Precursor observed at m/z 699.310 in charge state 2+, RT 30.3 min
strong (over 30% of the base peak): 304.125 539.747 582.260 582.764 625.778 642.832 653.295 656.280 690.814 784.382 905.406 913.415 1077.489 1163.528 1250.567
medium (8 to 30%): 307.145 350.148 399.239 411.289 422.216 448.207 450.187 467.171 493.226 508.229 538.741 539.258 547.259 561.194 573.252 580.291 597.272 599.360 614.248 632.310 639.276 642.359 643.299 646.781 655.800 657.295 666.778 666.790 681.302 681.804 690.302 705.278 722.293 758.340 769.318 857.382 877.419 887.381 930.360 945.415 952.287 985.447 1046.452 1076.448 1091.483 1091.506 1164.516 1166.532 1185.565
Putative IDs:
* FSSYEKYWC[+57.0215]K 0.99
PTMs: carbamidomethylation on C9
Elemental formula: C66H88N14O18S
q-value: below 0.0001
Protein: Polymeric immunoglobulin receptor (PIGR, P01833)
Protein positions: 488-497
Protein's organism: Homo sapiens
Stretches of unproven order: C9-K10
Peak annotations:
307.145	y2
493.226	y3
656.280	y4
784.382	y5
913.415	y6
538.741	y7²⁺
1163.528	y8
582.260	y8²⁺
1250.567	y9
625.778	y9²⁺
614.248	b5
905.406	b7
1091.483	b8
448.207	y6-H2O²⁺
573.252	y8-H2O²⁺
304.125	b3-H2O
887.381	b7-H2O
690.302	precursor-H2O²⁺

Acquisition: Species of origin: Homo sapiens. Experimental condition: material: esophagogastric junction tissue. The protein sample was treated with trypsin for digestion. The mass spectrometer used for acquisition was autoflex.